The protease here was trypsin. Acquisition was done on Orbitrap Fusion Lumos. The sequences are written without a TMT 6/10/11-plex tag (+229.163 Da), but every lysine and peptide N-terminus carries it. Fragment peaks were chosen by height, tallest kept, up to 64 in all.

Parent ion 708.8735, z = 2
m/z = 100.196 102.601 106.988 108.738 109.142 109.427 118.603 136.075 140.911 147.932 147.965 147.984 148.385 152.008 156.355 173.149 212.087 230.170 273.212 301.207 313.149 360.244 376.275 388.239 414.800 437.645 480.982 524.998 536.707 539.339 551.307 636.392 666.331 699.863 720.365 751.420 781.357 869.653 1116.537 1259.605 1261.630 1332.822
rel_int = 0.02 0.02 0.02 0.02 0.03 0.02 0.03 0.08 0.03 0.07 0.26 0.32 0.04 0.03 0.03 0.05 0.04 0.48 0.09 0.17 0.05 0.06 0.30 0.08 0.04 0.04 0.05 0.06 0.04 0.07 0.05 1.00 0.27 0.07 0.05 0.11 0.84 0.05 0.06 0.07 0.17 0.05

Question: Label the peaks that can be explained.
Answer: 376.28: y1 | 539.34: y2 | 636.39: y3 | 751.42: y4 | 1116.54: y7 | 301.21: b1 | 388.24: b2 | 551.31: b3 | 666.33: b4 | 781.36: b5 | 273.21: a1 | 360.24: a2 | 699.86: parent-18^2 | 136.08: immonium Y | 230.17: tag ion

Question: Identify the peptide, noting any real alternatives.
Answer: ASYDDPYK
Match probability: 99%

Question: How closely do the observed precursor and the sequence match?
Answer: theoretical_mz=708.8742; error=-1.0 ppm.